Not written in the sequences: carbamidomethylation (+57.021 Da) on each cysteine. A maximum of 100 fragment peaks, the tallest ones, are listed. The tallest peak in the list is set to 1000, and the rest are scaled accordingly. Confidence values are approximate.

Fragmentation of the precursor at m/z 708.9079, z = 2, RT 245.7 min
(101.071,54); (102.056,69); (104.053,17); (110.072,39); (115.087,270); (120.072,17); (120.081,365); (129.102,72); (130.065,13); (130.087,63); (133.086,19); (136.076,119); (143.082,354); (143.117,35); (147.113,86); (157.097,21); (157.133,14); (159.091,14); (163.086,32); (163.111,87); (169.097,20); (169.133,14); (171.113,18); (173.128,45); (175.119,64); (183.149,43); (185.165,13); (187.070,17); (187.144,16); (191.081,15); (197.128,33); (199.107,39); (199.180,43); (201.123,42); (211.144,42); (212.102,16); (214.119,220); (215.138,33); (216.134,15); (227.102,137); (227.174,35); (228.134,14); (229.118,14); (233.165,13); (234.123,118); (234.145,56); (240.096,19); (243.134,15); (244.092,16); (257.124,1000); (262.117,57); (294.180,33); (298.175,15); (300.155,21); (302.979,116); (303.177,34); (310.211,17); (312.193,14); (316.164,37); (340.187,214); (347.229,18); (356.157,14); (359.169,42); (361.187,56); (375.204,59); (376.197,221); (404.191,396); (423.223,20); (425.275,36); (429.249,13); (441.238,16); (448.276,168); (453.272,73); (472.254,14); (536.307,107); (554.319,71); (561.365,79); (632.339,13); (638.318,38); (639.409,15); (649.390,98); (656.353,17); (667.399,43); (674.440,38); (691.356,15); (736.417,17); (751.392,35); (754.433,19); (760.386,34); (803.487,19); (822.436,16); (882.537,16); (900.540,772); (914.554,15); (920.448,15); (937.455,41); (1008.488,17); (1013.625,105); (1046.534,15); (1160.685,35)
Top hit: (carb)-VNFLPEIITLSK
Estimated confidence: 99%
PTMs: carbamylation on the N-terminus | Calculated monoisotopic mass: 1415.8024 Da | Matched intensity: 74% | Bond coverage: 11 of 11 | Protein match: Cytoplasmic dynein 1 heavy chain 1 (DYNC1H1, Q14204) | Position in protein: 737-748 | Taxon: Homo sapiens | Residues whose order the peaks leave open: none
Peaks accounted for:
| m/z | ion |
|---|---|
| 257.12 | b2 |
| 900.54 | y8 |
| 404.19 | b3 |
| 120.08 | Imm-F |
| 143.08 | b1 |
| 115.09 | a1 |
| 376.20 | a3 |
| 340.19 | int. LPE |
| 448.28 | y4 |
| 227.10 | int. PE |
| 234.12 | int. NF-CO |
| 1013.63 | y9 |
| 147.11 | y1 |
| 561.37 | y5 |
| 453.27 | int. LPEI |
| 129.10 | y1-H2O |
| 554.32 | int. PEIIT |
| 102.06 | Imm-E |
| 130.09 | y1-NH3 |
| 375.20 | int. NFL |
| 262.12 | int. NF |
| 234.15 | y2 |
| 173.13 | int. LS-CO |
| 199.18 | int. II-CO |
| 183.15 | int. LP-CO |
| 667.40 | int. PEIITL |
| 201.12 | int. LS |
| 211.14 | int. LP |
| 199.11 | int. PE-CO |
| 674.44 | y6 |
| 227.17 | int. II |
| 1160.69 | y10 |
| 215.14 | int. IT |
| 197.13 | int. IT-H2O |
| 240.10 | b2-NH3 |
| 803.49 | y7 |
| 347.23 | y3 |
| 882.54 | y8-H2O |
| 187.14 | int. IT-CO |
| 216.13 | y2-H2O |
| 243.13 | int. EI |
| 472.25 | int. NFLP |

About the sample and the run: Sample source (organism): Homo sapiens. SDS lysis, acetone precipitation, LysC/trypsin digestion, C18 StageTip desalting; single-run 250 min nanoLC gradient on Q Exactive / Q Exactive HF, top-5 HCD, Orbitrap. Sample conditions: material: cell line; strain: JHOS2. The protease here was trypsin. Fragmented using HCD.